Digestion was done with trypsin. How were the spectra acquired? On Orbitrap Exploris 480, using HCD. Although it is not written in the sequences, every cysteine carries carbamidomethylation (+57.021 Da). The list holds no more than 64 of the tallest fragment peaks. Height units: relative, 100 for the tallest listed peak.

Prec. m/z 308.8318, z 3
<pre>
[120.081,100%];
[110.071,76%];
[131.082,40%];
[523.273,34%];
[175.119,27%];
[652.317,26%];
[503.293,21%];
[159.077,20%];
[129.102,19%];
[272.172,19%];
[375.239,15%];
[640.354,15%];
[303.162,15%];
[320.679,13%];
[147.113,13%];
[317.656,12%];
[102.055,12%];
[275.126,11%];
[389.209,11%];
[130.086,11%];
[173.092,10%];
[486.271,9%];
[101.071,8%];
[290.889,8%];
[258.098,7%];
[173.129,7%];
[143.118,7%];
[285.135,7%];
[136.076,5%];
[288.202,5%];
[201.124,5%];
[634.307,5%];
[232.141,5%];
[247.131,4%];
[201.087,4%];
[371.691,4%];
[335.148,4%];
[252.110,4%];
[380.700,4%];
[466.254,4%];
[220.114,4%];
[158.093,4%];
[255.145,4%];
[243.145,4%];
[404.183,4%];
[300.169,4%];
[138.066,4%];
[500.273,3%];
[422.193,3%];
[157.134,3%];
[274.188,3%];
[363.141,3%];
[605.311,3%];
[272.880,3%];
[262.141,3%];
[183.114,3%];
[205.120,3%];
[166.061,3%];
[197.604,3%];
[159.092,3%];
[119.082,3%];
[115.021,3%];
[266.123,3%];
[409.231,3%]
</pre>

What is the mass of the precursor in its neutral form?
923.474 Da, the result of (m/z minus 1.00728) times 3.

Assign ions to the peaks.
m/z 175.12: y1
m/z 288.20: y2
m/z 375.24: y3
m/z 503.29: y4
m/z 640.35: y5
m/z 320.68: y5++
m/z 389.21: y6++
m/z 285.14: b2
m/z 422.19: b3
m/z 158.09: y1-NH3
m/z 486.27: y4-NH3
m/z 243.15: y4-H2O++
m/z 380.70: y6-NH3++
m/z 404.18: b3-H2O
m/z 173.13: int SI-CO
m/z 183.11: int SI-H2O
m/z 201.12: int SI
m/z 247.13: int HH-CO
m/z 266.12: int HQ
m/z 275.13: int HH
m/z 101.07: imm(Q)
m/z 110.07: imm(H)
m/z 120.08: imm(F)

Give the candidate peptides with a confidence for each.
FHHQSIR [almost certain]

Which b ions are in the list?
b2 and b3.

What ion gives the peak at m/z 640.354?
The peak at m/z 640.354 is assigned to y5, which represents the last 5 residues (HQSIR), charge 1+.

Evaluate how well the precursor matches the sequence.
Referenced to the computed m/z of 308.8315, the error is +1.1 ppm.

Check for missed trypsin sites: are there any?
Missed sites: 0.